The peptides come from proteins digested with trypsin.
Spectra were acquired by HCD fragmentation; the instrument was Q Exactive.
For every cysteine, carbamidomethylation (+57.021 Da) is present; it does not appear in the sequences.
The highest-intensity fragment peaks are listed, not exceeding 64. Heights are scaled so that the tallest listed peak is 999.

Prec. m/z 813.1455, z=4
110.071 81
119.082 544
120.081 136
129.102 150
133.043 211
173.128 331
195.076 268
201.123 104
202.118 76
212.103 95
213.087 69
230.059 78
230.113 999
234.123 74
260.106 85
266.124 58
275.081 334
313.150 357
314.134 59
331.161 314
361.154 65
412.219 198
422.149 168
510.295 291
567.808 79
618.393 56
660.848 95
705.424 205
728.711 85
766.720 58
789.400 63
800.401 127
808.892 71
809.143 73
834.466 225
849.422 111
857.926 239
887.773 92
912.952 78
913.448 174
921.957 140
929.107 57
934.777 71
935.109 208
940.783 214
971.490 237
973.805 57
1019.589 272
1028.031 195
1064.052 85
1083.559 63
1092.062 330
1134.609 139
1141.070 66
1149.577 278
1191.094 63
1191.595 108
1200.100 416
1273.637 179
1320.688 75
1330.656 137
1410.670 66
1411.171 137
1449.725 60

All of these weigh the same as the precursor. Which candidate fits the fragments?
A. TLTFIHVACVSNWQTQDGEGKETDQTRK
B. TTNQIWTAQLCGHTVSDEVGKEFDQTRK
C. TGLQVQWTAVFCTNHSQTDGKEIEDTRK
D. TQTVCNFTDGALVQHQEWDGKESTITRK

Option D: TQTVCNFTDGALVQHQEWDGKESTITRK.

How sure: very high, 99%
Explained peaks: 110.07 immonium H; 120.08 immonium F; 129.10 y1-H2O+; 133.04 immonium C(cam); 173.13 internal TV-CO; 201.12 internal TV; 202.12 a2+; 212.10 b2-H2O+; 213.09 b2-NH3+; 230.11 b2+; 260.11 internal VC; 266.12 internal QH; 275.08 internal CN; 313.15 b3-H2O+; 314.13 b3-NH3+; 331.16 b3+; 361.15 internal TVC; 412.22 b4-H2O+; 422.15 internal CNF; 510.30 y9++; 567.81 y10++; 618.39 y5+; 660.85 y11++; 705.42 y6+; 766.72 y20+++; 789.40 y13++; 800.40 y21+++; 808.89 p-NH3++++; 809.14 p-NH3++++ isotope; 834.47 y7+; 849.42 y22+++; 857.93 y14++; 912.95 y15-H2O++; 913.45 y15-NH3++; 921.96 y15++; 940.78 y24+++; 971.49 y16++; 973.81 y25+++; 1019.59 y9+; 1028.03 y17++; 1092.06 y19++; 1134.61 y10+; 1141.07 y20-NH3++; 1149.58 y20++; 1191.09 y21-H2O++; 1191.60 y21-NH3++; 1200.10 y21++; 1273.64 y22++; 1320.69 y11+; 1330.66 y23++; 1410.67 y24++; 1411.17 y24++ isotope; 1449.73 y12+